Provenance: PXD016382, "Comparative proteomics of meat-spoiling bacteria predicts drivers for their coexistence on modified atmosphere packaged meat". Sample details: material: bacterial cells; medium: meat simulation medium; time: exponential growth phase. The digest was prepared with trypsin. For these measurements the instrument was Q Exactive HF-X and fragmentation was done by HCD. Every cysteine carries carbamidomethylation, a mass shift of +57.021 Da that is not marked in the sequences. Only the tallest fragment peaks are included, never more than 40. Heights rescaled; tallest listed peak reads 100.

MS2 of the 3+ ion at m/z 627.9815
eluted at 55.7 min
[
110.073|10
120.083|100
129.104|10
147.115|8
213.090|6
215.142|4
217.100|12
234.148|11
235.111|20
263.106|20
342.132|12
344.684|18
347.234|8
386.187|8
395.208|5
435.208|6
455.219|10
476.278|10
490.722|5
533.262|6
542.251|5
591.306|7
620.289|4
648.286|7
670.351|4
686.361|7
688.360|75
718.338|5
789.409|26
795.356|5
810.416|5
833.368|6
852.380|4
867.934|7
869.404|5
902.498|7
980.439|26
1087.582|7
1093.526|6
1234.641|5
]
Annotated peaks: nothing assigned
Sequences that fit: not identified
Observed mass: 1880.923 Da